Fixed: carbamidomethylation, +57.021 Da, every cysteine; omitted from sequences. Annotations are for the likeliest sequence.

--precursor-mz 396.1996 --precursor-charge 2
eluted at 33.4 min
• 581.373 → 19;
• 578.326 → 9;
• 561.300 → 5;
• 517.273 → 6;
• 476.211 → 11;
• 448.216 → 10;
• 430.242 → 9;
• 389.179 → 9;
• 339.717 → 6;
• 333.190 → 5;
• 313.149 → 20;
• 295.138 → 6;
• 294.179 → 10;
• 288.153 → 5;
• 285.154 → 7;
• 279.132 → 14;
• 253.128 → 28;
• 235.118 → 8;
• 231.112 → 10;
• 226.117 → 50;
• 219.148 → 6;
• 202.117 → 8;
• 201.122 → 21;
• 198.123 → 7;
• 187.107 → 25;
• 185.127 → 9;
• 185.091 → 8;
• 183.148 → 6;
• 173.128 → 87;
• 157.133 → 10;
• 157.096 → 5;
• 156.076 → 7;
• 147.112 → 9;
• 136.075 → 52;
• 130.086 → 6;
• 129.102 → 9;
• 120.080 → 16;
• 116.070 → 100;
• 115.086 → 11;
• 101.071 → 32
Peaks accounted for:
* 116.070 = y1 +P
* 279.132 = y2 +Y
* 201.122 = b2 +SI
* 288.153 = b3 +S
* 389.179 = y3-H2O
* 173.128 = a2
* 157.096 = internal SP-CO
* 185.091 = internal SP
* 198.123 = internal PQ-CO
* 226.117 = internal PQ
* 295.138 = internal SPQ-H2O
* 313.149 = internal SPQ
* 476.211 = internal SPQY
* 101.071 = immonium Q
* 136.075 = immonium Y
Best hit: SISPQYP 90%
Modifications: none; Monoisotopic mass: 790.3861 Da; Bonds covered: 4 of 6

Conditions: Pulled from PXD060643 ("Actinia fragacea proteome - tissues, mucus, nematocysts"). This sample is of Actinia fragacea origin. Experimental condition: extract: SDT buffer protein extract, trypsin digest. For digestion, trypsin was used. Mass spectrometer Q Exactive HF, fragmentation HCD.